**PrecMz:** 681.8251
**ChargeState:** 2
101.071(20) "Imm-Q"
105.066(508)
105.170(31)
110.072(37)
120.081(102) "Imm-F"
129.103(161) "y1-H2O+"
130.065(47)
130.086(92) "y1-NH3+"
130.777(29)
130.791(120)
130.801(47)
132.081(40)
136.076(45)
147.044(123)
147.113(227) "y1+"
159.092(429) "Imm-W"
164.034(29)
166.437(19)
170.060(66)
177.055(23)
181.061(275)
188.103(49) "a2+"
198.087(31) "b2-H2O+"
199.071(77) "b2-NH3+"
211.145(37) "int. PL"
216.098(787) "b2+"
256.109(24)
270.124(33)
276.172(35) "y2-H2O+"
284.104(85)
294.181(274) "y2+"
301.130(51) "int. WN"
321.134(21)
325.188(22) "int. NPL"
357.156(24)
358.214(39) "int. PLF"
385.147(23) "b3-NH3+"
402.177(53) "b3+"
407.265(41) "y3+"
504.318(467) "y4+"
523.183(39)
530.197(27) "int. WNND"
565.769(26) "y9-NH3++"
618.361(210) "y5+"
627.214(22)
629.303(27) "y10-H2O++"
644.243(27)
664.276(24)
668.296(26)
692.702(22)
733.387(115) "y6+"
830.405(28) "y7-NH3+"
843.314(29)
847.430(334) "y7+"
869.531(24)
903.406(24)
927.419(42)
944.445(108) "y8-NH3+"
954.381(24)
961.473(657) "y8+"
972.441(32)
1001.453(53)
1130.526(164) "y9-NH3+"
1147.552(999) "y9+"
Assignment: SQWNNDNPLFK (confident)
Elemental formula: C61H87N17O19; Calculated mass: 1361.6364 Da; Precursor mass error: -0.6 ppm; Share of listed intensity explained: 74%; Protein: Integrin beta-2 (ITGB2, P05107); Species: Homo sapiens; Neutral mass: 1361.636 Da

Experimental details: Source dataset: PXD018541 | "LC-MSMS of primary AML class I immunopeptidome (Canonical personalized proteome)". Organism of origin: Homo sapiens. Recorded for this sample: material: leukemic blasts; clinical group: acute myeloid leukemia; extract: MHC class I peptides. Note that the peptides were measured with no protease digestion. The spectra were recorded on Q Exactive HF.